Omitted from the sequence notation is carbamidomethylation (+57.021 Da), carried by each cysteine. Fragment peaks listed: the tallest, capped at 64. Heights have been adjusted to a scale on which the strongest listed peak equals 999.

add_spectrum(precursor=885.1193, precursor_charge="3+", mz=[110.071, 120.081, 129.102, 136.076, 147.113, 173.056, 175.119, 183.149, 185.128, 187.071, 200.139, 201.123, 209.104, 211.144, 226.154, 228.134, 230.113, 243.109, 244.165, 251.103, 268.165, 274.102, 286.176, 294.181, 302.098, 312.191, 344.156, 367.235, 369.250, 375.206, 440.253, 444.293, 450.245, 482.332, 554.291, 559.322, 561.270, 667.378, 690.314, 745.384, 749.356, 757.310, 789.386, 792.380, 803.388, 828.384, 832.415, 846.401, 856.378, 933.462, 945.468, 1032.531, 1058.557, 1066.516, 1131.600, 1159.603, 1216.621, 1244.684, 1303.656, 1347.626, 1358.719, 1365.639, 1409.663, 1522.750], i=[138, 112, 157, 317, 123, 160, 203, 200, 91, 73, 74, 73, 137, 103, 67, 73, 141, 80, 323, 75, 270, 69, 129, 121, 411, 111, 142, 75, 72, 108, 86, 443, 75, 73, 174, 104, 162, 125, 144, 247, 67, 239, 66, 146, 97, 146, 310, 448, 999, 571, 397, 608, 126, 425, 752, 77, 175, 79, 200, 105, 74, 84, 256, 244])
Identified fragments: 175.119 = y1; 444.293 = y4; 559.322 = y5; 745.384 = y7; 832.415 = y8; 933.462 = y9; 1032.531 = y10; 1131.600 = y11; 1244.684 = y12; 1358.719 = y13; 209.104 = b2; 450.245 = b4; 757.310 = b6; 856.378 = b7; 1066.516 = b9; 1409.663 = b12; 1522.750 = b13; 792.380 = b7-CH4SO; 828.384 = a7; 173.056 = internal-DG; 183.149 = internal-PI-CO; 185.128 = internal-AI; 187.071 = internal-GE; 200.139 = internal-NI-CO; 201.123 = internal-VT; 211.144 = internal-PI; 228.134 = internal-NI; 230.113 = internal-TQ; 243.109 = internal-QN; 274.102 = internal-SGE; 294.181 = internal-PIT-H2O; 302.098 = internal-GED; 312.191 = internal-PIT; 344.156 = internal-TQN; 440.253 = internal-PITQ; 554.291 = internal-PITQN; 667.378 = internal-PITQNI; 110.071 = H immonium
Peptide matches:
1. HAIQCM(ox)VPITQNIVVTSGEDGVLR 99%
Mods: oxidation on M6; Formula: C112H189N33O37S2; Theoretical neutral mass: 2652.3364 Da; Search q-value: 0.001; Source protein: WD repeat-containing protein 55 homolog (LOC118273455, A0A2H1WRE1); Neutral mass: 2652.336 Da

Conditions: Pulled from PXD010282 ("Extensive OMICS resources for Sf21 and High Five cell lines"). The study covers Spodoptera frugiperda and Trichoplusia ni. Conditions of this sample: strain: Sf21; material: cells; extract: tryptic peptides, high pH reversed-phase prefractionated; method: MaxQuant Andromeda peak list, HCD FTMS. Peptides were generated by digestion with trypsin. Multiply charged fragments may be listed at their singly charged m/z, since the data were charge-deconvoluted.